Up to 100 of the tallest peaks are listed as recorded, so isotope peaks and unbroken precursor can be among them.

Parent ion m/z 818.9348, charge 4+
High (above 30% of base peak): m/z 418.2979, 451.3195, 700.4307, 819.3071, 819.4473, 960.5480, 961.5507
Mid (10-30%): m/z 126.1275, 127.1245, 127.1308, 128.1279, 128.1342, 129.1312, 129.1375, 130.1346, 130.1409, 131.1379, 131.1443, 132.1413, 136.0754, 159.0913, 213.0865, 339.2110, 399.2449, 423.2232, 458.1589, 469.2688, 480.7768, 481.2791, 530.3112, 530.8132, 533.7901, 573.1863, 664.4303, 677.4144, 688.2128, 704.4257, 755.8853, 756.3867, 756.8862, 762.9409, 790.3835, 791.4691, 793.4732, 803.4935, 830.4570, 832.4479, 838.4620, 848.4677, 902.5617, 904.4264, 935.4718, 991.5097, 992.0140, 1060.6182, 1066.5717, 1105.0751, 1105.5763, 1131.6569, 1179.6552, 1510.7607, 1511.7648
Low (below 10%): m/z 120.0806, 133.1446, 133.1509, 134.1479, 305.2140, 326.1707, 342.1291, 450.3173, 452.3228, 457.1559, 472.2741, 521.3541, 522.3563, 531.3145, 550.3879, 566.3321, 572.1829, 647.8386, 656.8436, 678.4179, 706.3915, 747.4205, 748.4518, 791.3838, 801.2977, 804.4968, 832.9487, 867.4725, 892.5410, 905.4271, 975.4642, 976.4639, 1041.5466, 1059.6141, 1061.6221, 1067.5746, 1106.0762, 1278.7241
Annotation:
120.0806 immonium F
126.1275 reporter
127.1245 reporter
127.1308 reporter
128.1279 reporter
128.1342 reporter
129.1312 reporter
129.1375 reporter
130.1346 reporter
130.1409 reporter
131.1379 reporter
131.1443 reporter
132.1413 reporter
133.1446 reporter
133.1509 reporter
134.1479 reporter
305.2140 whole tag
747.4205 b4
755.8853 y13++
756.3867 y13++ iso1
756.8862 y13++ iso2
790.3835 y6
791.3838 y6 iso1
830.4570 b5-H2O
848.4677 b5
904.4264 y7
905.4271 y7 iso1
961.5507 b6
975.4642 y8
976.4639 y8 iso1
1060.6182 b7
1061.6221 b7 iso1
1131.6569 b8
1510.7607 y13
1511.7648 y13 iso1
Peptide: (+304.21)-EAIETIVAAM(+15.99)SNLVPPVELANPENQFR [highly likely, 90%]
Modified residues: a TMTpro tag on the N-terminus and oxidation on M10
Chemical formula: C138[13C]7H235N35[15N]2O46S
Theoretical neutral mass: 3271.7083 Da
Precursor mass error: +0.5 ppm
Backbone bonds with an ion: 9 of 26
Species: Homo sapiens
Neutral mass: 3271.710 Da

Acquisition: The sample analysed here came from Homo sapiens. The study asks how threonine and the tRNA t6A-modifying enzyme YRDC support elevated translation in glioblastoma stem cells. Proteomes of patient-derived glioblastoma stem cells grown in control or threonine-altered medium were compared using multiplexed TMTpro labelling. Recorded for this sample: strain: GSC456; material: glioblastoma stem cells; health: glioblastoma; fraction: 04. Digest: trypsin. Which instrument and fragmentation? Orbitrap Fusion Lumos and HCD.